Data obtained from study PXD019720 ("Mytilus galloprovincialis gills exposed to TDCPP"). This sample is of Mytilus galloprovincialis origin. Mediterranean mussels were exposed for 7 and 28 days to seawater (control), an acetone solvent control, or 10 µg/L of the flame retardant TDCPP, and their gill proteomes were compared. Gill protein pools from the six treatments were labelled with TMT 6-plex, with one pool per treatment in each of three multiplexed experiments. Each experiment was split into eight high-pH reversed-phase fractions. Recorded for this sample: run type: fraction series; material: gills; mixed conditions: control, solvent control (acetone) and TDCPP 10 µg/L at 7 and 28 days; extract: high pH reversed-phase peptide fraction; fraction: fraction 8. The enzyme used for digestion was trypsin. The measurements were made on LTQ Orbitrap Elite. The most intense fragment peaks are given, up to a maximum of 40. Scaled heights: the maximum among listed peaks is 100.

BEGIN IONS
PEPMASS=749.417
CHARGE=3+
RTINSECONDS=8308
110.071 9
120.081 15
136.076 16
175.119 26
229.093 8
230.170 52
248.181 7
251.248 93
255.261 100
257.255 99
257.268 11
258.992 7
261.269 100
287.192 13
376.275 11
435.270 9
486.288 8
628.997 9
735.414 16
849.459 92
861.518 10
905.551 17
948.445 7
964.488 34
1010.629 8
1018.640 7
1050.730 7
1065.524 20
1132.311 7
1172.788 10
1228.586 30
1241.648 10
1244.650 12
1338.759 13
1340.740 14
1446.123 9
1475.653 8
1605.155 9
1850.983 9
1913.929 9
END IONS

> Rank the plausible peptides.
{"(tmt)-GK(tmt)NFLYTN(deam)NNSVFIR": 0.98}

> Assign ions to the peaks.
849.459 y7, 230.170 intact tag, 964.488 y8, 1228.586 y10, 175.119 y1, 1065.524 y9, 905.551 b4, 136.076 immonium Y, 735.414 y6, 120.081 immonium F, 287.192 b1, 435.270 y3, 1018.640 b5

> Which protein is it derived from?
Actin-interacting protein 1 (MGAL_10B076930, A0A8B6HDB4), residues 30 to 44.

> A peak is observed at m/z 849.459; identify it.
Peak m/z 849.459 -> y7: the last 7 residues (NNSVFIR), charge 1+.

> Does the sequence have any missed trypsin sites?
Yes: after K2 (1 in all).